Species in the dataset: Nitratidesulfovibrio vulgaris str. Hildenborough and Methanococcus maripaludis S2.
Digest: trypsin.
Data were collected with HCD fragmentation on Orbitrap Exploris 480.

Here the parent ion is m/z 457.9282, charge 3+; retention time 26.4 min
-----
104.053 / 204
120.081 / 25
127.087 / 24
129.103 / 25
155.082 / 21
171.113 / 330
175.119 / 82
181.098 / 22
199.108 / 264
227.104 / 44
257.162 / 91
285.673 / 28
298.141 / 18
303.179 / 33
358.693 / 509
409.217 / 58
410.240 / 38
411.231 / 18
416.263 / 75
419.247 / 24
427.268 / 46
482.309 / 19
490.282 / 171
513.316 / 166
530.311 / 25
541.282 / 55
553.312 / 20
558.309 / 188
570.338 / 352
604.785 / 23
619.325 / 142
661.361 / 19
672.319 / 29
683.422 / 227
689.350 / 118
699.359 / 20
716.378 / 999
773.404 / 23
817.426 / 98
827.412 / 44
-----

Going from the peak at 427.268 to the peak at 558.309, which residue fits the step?
The gap is 131.041, which matches methionine (M), residue mass 131.040.

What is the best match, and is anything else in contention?
KIANMMLGPLQR 0.99

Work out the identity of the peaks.
mz,ion
175.119,y1
303.179,y2
416.263,y3
513.316,y4
257.162,y4++
570.338,y5
285.673,y5++
683.422,y6
427.268,b4
558.309,b5
689.350,b6
553.312,y5-NH3
410.240,b4-NH3
541.282,b5-NH3
672.319,b6-NH3
530.311,a5
104.053,Imm-M

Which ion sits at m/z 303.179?
That peak, m/z 303.179, is y2: the last 2 residues (QR), charge 1+.